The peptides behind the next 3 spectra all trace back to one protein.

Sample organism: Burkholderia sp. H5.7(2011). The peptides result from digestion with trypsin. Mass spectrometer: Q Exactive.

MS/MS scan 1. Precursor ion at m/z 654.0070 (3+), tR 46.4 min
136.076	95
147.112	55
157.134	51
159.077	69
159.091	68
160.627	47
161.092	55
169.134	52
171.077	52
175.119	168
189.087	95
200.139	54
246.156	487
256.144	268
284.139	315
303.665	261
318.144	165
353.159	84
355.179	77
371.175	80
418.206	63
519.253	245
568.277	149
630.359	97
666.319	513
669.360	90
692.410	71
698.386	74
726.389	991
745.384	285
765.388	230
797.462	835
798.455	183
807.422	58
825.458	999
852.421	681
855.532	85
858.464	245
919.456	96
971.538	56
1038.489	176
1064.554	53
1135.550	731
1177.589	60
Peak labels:
175.119: y1
246.156: y2
418.206: y4
519.253: y5
666.319: y6
765.388: y7
852.421: y8
1135.550: y10
568.277: y10++
669.360: b6
726.389: b7
825.458: b8
797.462: a8
159.077: int(TG)
256.144: int(PW-CO)
284.139: int(PW)
159.091: imm. W
Best match: ARIEAQGVPWSVFTGDAR - secure, 99%

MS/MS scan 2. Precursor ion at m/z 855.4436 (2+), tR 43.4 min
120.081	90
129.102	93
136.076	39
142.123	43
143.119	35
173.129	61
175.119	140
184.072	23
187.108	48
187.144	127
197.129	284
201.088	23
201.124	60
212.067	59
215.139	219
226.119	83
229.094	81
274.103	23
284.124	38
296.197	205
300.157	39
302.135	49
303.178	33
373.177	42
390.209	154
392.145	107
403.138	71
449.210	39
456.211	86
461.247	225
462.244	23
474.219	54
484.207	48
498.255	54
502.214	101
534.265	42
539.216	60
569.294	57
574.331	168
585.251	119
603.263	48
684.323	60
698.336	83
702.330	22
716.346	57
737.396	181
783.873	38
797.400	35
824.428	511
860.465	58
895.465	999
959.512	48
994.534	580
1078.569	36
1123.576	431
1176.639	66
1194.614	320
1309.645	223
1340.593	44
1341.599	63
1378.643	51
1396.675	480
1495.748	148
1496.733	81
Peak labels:
175.119: y1
303.178: y2
390.209: y3
461.247: y4
574.331: y5
737.396: y6
824.428: y7
895.465: y8
994.534: y9
1123.576: y10
1194.614: y11
1309.645: y12
1396.675: y13
1495.748: y14
215.139: b2
716.346: b7
197.129: b2-H2O
296.197: b3-H2O
498.255: b5-H2O
569.294: b6-H2O
698.336: b7-H2O
797.400: b8-H2O
187.144: a2
173.129: int(TV-CO)
187.108: int(VS)
201.088: int(AE)
201.124: int(TV)
274.103: int(SDA)
284.124: int(VSD-H2O)
300.157: int(AEV)
302.135: int(VSD)
136.076: imm. Y
Best match: ITVSDAEVASYIASQR - secure, 99%

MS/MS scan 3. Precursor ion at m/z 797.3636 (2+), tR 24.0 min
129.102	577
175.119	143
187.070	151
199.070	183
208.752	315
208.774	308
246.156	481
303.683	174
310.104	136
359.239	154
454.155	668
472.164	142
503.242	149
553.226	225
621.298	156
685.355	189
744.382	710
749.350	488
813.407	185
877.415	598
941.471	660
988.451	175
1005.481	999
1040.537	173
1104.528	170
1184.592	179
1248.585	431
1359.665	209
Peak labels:
175.119: y1
246.156: y2
359.239: y3
621.298: y5
749.350: y6
877.415: y7
1005.481: y8
503.242: y8++
1104.528: y9
1248.585: y11
685.355: y6-CH4SO
941.471: y8-CH4SO
988.451: y8-NH3
1040.537: y9-CH4SO
1184.592: y11-CH4SO
199.070: b2-H2O
472.164: b5-H2O
187.070: int(EG)
Best match: ESEGSVQQQM[+15.9949]DIAR - secure, 99%

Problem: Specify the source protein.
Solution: Chaperone SurA (surA, A0ABD6Q915, Burkholderia ubonensis).

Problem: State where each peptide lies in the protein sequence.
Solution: ARIEAQGVPWSVFTGDAR (130-147), ITVSDAEVASYIASQR (164-179), ESEGSVQQQMDIAR (403-416).

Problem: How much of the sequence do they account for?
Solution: Sequence coverage is 11% (48 of 452 residues).